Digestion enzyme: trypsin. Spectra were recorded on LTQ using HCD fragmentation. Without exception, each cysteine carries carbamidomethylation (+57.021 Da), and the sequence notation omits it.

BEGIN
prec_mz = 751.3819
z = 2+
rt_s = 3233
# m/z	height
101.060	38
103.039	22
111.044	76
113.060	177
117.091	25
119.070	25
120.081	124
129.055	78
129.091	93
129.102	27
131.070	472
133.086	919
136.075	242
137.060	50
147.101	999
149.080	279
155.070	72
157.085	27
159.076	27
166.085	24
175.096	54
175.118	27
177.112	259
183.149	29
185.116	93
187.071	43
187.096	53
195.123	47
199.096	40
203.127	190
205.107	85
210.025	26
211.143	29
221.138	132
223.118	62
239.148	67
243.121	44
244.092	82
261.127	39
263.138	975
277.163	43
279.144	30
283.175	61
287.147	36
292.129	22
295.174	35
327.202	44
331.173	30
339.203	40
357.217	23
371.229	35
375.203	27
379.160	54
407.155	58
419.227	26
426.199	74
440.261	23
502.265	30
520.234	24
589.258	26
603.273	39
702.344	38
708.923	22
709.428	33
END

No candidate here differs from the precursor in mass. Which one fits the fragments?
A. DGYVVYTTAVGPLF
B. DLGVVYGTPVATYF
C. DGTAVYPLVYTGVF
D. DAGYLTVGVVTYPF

The answer is D.

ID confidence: 99%
Annotation: {"imm(F)": 120.081, "imm(Y)": 136.075, "a(2)": 159.076, "y(1)": 166.085, "b(2)": 187.071, "b(3)": 244.092, "y(2)": 263.138, "int(AGY)": 292.129, "int(LTVG)": 371.229, "a(4)": 379.160, "b(4)": 407.155, "y(3)": 426.199, "b(5)": 520.234, "b(6)-H2O": 603.273, "b(7)-H2O": 702.344}